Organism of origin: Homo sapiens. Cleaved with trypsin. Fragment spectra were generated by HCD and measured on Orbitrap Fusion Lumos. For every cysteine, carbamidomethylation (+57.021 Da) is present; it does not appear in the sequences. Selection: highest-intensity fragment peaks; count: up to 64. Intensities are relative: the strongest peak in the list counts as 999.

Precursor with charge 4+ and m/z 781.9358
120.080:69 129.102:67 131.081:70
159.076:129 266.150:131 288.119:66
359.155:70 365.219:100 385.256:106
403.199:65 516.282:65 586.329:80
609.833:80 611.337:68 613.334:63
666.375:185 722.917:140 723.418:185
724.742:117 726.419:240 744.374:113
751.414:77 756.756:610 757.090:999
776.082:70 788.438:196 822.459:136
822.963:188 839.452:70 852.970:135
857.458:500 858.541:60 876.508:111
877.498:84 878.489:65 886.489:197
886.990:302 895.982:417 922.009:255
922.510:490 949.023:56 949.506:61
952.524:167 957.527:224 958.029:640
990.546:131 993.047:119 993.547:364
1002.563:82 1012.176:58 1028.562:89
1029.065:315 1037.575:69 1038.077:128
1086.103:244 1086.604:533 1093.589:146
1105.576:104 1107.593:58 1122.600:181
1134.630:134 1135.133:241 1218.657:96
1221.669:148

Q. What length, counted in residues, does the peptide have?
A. Number of residues: 28.

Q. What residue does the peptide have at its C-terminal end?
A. R (arginine).

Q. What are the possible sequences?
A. LPAFSPLMPPAVISQMLLLDNPHKEPIR - near certain

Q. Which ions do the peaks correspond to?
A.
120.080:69 [imm F] 129.102:67 [?] 131.081:70 [?]
159.076:129 [?] 266.150:131 [internal-PPA] 288.119:66 [?]
359.155:70 [?] 365.219:100 [internal-PPAV] 385.256:106 [y3]
403.199:65 [internal-PAFS] 516.282:65 [b5] 586.329:80 [?]
609.833:80 [y10 2+] 611.337:68 [?] 613.334:63 [b6]
666.375:185 [y11 2+] 722.917:140 [y12 2+] 723.418:185 [y12 2+ M+1]
724.742:117 [?] 726.419:240 [b7] 744.374:113 [?]
751.414:77 [?] 756.756:610 [y20 3+] 757.090:999 [y20 3+ M+1]
776.082:70 [?] 788.438:196 [y13 2+] 822.459:136 [?]
822.963:188 [?] 839.452:70 [b8-H2O] 852.970:135 [?]
857.458:500 [b8] 858.541:60 [?] 876.508:111 [y7]
877.498:84 [?] 878.489:65 [?] 886.489:197 [?]
886.990:302 [?] 895.982:417 [y15 2+] 922.009:255 [?]
922.510:490 [?] 949.023:56 [?] 949.506:61 [?]
952.524:167 [y16 2+] 957.527:224 [?] 958.029:640 [?]
990.546:131 [y8] 993.047:119 [y17-H2O 2+] 993.547:364 [y17-NH3 2+]
1002.563:82 [?] 1012.176:58 [?] 1028.562:89 [?]
1029.065:315 [y18-NH3 2+] 1037.575:69 [y18 2+] 1038.077:128 [y18 2+ M+1]
1086.103:244 [y19 2+] 1086.604:533 [y19 2+ M+1] 1093.589:146 [?]
1105.576:104 [y9] 1107.593:58 [?] 1122.600:181 [b11]
1134.630:134 [y20 2+] 1135.133:241 [y20 2+ M+1] 1218.657:96 [y10]
1221.669:148 [b12]

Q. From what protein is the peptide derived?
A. ADP-ribosylation factor-binding protein GGA2 (GGA2, Q9UJY4), residues 554 to 581.

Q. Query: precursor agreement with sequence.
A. Referenced to the computed m/z of 781.9317, the error is +5.2 ppm.